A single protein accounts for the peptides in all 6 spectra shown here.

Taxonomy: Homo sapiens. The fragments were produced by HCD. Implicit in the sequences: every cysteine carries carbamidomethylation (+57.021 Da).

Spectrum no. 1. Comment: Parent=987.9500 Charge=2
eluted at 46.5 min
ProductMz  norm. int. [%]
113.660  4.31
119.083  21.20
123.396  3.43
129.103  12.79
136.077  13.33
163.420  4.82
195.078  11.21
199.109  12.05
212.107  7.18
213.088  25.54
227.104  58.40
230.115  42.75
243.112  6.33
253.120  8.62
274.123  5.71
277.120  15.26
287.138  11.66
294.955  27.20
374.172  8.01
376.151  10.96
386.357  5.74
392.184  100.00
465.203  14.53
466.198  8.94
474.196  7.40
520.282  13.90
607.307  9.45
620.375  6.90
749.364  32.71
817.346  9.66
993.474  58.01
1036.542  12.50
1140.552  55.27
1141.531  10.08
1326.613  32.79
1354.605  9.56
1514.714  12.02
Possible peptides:
* TQGSSTSWFGSNQSKPEF - 99%
Matched peaks: 199.109 is int PE-28; 212.107 is b2-18; 213.088 is b2-17; 227.104 is int PE; 230.115 is b2; 243.112 is int NQ; 274.123 is int SW; 277.120 is y2-18; 287.138 is b3; 374.172 is b4; 392.184 is y3; 520.282 is y4; 607.307 is y5; 817.346 is b8-18; 993.474 is y9; 1140.552 is y10; 1326.613 is y11; 1514.714 is y13

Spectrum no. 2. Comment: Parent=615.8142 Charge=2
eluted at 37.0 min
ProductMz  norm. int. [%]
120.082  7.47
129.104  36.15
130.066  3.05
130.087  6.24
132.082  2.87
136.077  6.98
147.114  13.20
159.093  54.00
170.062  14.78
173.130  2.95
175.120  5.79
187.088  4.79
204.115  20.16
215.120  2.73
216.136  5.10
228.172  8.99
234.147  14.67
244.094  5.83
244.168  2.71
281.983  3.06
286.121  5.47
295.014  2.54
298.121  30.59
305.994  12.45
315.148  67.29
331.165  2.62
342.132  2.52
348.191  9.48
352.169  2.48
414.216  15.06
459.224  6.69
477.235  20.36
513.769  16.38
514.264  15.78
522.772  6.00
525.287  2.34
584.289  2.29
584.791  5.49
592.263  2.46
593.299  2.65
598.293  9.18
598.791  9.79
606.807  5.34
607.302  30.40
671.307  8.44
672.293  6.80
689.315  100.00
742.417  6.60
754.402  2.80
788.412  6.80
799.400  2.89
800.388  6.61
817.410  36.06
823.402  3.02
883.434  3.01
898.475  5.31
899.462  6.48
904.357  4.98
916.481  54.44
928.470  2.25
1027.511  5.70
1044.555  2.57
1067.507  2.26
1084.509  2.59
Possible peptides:
* WQVKPDENSK - 99%
Matched peaks: 129.104 is y1-18; 130.087 is y1-17; 147.114 is y1; 159.093 is imm(W); 216.136 is y2-18; 228.172 is int VK; 234.147 is y2; 244.094 is int EN; 298.121 is b2-17; 315.148 is b2; 331.165 is y3-17; 342.132 is int PDE; 348.191 is y3; 414.216 is b3; 459.224 is y4-18; 477.235 is y4; 513.769 is y9-18^2+; 514.264 is y9-17^2+; 522.772 is y9^2+; 525.287 is b4-17; 592.263 is y5; 606.807 is precursor-18^2+; 607.302 is precursor-17^2+; 671.307 is y6-18; 672.293 is y6-17; 689.315 is y6; 754.402 is b6; 799.400 is y7-18; 800.388 is y7-17; 817.410 is y7; 883.434 is b7; 898.475 is y8-18; 899.462 is y8-17; 916.481 is y8; 1027.511 is y9-17; 1084.509 is b9

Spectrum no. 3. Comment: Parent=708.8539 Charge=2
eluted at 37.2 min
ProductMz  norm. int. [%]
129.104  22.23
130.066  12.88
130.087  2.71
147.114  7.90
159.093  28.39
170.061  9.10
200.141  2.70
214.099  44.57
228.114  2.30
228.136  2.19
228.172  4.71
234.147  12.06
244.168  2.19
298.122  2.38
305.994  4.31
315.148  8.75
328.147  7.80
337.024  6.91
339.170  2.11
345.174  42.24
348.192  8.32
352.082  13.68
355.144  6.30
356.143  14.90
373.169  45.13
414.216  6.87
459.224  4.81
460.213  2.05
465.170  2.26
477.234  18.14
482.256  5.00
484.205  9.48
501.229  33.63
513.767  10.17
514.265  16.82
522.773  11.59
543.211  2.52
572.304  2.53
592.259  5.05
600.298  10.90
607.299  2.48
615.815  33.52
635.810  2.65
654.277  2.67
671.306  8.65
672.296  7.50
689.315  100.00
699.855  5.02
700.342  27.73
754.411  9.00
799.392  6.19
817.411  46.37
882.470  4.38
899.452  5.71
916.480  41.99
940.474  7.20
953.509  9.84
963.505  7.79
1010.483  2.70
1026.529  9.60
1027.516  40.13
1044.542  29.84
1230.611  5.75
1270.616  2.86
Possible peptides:
* WWQVKPDENSK - 99%
Matched peaks: 129.104 is y1-18; 130.087 is y1-17; 147.114 is y1; 159.093 is imm(W); 200.141 is int QV-28; 228.136 is int QV; 228.172 is int VK; 234.147 is y2; 315.148 is int WQ; 345.174 is a2; 348.192 is y3; 373.169 is b2; 414.216 is int WQV; 459.224 is y4-18; 477.234 is y4; 484.205 is b3-17; 501.229 is b3; 513.767 is y9-18^2+; 514.265 is y9-17^2+; 522.773 is y9^2+; 543.211 is int PDENS; 572.304 is a4; 592.259 is y5; 600.298 is b4; 607.299 is y10-17^2+; 615.815 is y10^2+; 671.306 is y6-18; 672.296 is y6-17; 689.315 is y6; 699.855 is precursor-18^2+; 700.342 is precursor-17^2+; 817.411 is y7; 899.452 is y8-17; 916.480 is y8; 940.474 is b7; 1026.529 is y9-18; 1027.516 is y9-17; 1044.542 is y9; 1230.611 is y10

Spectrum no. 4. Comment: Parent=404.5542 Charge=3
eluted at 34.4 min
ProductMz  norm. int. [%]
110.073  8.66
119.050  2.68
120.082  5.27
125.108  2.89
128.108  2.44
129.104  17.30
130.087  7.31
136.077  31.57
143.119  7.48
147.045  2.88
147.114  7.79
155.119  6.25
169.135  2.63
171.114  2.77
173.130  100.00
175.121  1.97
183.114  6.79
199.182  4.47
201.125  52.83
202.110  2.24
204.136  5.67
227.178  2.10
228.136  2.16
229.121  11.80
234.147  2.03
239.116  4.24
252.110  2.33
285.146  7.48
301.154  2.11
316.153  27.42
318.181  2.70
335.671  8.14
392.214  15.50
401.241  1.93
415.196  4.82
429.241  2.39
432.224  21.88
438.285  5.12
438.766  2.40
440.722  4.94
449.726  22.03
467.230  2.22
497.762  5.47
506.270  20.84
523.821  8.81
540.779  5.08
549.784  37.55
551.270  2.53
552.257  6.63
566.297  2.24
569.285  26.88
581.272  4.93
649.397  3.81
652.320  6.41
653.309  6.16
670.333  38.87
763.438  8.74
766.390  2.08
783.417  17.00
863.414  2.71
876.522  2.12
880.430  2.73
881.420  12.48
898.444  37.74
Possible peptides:
* LSLDLTHNNGK - 99%
Matched peaks: 110.073 is imm(H); 129.104 is y1-18; 130.087 is y1-17; 147.114 is y1; 173.130 is a2; 183.114 is b2-18; 201.125 is b2; 204.136 is y2; 229.121 is int LD; 239.116 is int TH; 252.110 is int HN; 285.146 is y5^2+; 301.154 is y3-17; 316.153 is int SLD; 318.181 is y3; 335.671 is y6^2+; 392.214 is y7^2+; 401.241 is a4; 415.196 is y4-17; 429.241 is b4; 432.224 is y4; 440.722 is y8-18^2+; 449.726 is y8^2+; 467.230 is int DLTH; 506.270 is y9^2+; 540.779 is y10-18^2+; 549.784 is y10^2+; 552.257 is y5-17; 569.285 is y5; 652.320 is y6-18; 653.309 is y6-17; 670.333 is y6; 766.390 is y7-17; 783.417 is y7; 880.430 is y8-18; 881.420 is y8-17; 898.444 is y8

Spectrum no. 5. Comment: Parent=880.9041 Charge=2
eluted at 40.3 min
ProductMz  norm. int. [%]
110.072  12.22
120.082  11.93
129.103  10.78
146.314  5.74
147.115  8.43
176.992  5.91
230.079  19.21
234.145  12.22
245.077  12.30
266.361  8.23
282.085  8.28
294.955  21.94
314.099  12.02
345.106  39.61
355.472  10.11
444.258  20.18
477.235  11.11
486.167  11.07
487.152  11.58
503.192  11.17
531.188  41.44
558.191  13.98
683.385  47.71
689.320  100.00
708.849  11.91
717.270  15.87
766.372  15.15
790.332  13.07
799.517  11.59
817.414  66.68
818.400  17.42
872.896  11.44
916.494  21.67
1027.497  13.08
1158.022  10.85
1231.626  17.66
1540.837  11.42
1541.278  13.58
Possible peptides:
* NDDWWQVKPDENSK - 99%
Matched peaks: 129.103 is y1-18; 147.115 is y1; 230.079 is b2; 234.145 is y2; 245.077 is int DE; 345.106 is b3; 477.235 is y4; 503.192 is a4; 531.188 is b4; 689.320 is y6; 708.849 is y11^2+; 717.270 is b5; 766.372 is y12^2+; 817.414 is y7

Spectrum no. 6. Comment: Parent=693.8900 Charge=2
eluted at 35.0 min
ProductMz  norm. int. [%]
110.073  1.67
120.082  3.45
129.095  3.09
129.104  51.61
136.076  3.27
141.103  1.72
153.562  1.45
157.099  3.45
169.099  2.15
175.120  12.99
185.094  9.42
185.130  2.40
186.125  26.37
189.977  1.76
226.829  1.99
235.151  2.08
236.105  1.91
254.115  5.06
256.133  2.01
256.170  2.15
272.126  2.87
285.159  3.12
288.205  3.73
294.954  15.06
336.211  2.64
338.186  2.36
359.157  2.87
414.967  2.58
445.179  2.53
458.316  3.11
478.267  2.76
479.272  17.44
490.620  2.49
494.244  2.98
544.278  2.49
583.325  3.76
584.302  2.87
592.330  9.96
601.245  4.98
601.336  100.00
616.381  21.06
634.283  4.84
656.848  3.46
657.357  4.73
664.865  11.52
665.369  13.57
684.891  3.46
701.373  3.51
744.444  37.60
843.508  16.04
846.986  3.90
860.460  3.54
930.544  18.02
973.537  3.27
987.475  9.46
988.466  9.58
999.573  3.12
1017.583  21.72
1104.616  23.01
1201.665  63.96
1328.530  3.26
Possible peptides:
* GKPSSSVQGTGLIR - 90%
Matched peaks: 157.099 is int PS-28; 169.099 is b2-17; 175.120 is y1; 185.094 is int PS; 186.125 is b2; 254.115 is int PSS-18; 272.126 is int PSS; 285.159 is int VQG; 288.205 is y2; 359.157 is int PSSS; 458.316 is y4; 544.278 is b6; 592.330 is y12-18^2+; 601.336 is y12^2+; 616.381 is y6; 684.891 is precursor-18^2+; 744.444 is y7; 843.508 is y8; 930.544 is y9; 999.573 is y10-18; 1017.583 is y10; 1104.616 is y11; 1201.665 is y12

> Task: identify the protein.
Rho GTPase-activating protein 12 (ARHGAP12, Q8IWW6).

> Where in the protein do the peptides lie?
NDDWWQVKPDENSK (47-60), WWQVKPDENSK (50-60), WQVKPDENSK (51-60), GKPSSSVQGTGLIR (117-130), LSLDLTHNNGK (148-158), TQGSSTSWFGSNQSKPEF (503-520).

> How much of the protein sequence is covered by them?
7% (57 of 846 residues).